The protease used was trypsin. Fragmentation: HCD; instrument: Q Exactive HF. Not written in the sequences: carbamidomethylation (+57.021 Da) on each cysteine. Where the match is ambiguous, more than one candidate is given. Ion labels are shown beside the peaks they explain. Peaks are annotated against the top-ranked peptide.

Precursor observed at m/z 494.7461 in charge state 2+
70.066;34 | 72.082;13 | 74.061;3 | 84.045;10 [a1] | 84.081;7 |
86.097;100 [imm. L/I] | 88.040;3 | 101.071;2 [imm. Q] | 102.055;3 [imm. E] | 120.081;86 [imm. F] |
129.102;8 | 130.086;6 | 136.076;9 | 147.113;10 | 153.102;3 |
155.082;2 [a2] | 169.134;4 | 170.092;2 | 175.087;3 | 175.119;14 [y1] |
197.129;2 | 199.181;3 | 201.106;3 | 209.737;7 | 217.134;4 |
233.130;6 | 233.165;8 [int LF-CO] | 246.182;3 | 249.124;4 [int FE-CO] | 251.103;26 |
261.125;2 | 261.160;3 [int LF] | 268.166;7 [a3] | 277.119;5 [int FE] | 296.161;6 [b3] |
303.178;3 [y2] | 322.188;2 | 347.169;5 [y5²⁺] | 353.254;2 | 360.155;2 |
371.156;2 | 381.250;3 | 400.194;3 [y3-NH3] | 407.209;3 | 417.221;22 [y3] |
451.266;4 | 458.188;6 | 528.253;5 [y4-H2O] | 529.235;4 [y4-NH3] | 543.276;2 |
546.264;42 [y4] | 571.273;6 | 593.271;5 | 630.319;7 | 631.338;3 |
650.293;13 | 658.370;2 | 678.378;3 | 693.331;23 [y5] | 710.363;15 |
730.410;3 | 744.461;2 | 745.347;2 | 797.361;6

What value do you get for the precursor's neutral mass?
987.478 Da = 2 × (m/z − 1.00728).

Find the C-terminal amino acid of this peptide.
R = arginine.

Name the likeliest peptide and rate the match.
(pyro)-QALFENQR [0.99]
Likely co-fragmented peptide: SPSGEIIFGGETMR, 3+, precursor 494.24. Ions: 407.209 y3, 458.188 b5, 571.273 b6, 593.271 y5, 650.293 y6, 797.361 y7